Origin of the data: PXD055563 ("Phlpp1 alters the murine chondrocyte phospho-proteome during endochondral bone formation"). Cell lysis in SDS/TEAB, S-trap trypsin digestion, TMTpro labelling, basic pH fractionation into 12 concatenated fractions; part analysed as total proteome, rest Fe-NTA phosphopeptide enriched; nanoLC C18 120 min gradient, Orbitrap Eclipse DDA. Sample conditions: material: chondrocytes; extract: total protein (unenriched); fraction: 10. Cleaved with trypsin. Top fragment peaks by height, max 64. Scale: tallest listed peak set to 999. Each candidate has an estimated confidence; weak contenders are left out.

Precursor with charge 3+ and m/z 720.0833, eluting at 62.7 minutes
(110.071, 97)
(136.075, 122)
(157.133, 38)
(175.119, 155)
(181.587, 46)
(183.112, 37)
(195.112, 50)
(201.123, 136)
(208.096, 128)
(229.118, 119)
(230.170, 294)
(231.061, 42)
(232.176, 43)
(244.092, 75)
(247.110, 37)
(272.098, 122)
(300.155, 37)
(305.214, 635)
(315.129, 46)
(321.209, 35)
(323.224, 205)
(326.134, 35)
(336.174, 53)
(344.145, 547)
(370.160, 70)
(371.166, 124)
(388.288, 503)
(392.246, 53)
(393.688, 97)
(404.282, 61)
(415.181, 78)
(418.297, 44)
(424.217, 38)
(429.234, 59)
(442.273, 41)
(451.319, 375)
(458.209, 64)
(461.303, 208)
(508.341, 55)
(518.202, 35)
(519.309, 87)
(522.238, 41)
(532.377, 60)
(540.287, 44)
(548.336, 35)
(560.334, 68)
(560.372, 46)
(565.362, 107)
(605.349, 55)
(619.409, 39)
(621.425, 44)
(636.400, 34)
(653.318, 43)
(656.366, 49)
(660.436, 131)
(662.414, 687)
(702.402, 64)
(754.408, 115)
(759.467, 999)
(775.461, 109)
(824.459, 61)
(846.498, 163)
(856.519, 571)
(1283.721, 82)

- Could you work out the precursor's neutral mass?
  Applying (m/z − 1.00728) × 3 yields 2157.228 Da.

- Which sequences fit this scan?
  IDDIADGAVK[TMTpro]PPPNK[TMTpro]
Confidence: 0.99

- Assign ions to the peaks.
  PP internal: 195.112
a2: 201.123
b2: 229.118
DD internal: 231.061
ADG internal: 244.092
DIA internal: 300.155
tag ion: 305.214
ADGA internal: 315.129
b3-H2O: 326.134
b3: 344.145
DDIA internal: 415.181
y1: 451.319
VK[TMTpro] internal: 532.377
y2-NH3: 548.336
y2: 565.362
y6-NH3++: 636.400
GAVK[TMTpro] internal: 660.436
y3: 662.414
y4: 759.467
y5: 856.519